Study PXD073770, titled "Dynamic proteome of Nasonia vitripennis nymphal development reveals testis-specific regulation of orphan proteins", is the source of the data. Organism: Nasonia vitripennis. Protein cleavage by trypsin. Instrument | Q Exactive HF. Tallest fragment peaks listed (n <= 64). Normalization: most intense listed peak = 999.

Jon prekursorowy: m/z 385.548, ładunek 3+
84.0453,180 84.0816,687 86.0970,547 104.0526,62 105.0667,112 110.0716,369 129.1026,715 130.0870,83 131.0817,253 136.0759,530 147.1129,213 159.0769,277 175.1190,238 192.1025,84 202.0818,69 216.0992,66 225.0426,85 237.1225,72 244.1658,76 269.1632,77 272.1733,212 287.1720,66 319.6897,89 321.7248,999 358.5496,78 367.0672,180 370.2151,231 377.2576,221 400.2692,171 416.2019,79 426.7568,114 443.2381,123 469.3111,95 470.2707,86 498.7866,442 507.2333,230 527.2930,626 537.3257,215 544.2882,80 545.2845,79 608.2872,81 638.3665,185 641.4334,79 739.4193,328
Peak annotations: 84.08 (K-17 immonium) | 527.29 (y10^2) | 86.10 (L/I immonium) | 498.79 (y9^2) | 110.07 (H immonium) | 739.42 (y6) | 159.08 (b2) | 131.08 (a2) | 175.12 (y1) | 370.22 (y6^2) | 537.33 (y4) | 272.17 (y2) | 638.37 (y5) | 400.27 (y3) | 426.76 (y7^2) | 319.69 (y5^2) | 470.27 (y8^2) | 269.16 (y4^2) | 202.08 (int. GGS) | 216.10 (b3)
Leading candidate: TGGSITTHKPR [high]
Molecular formula: C48H83N17O16
Theoretical neutral mass: 1153.6204 Da
Matched intensity: 53%
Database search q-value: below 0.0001
Species: Nasonia vitripennis
Neutral mass: 1153.622 Da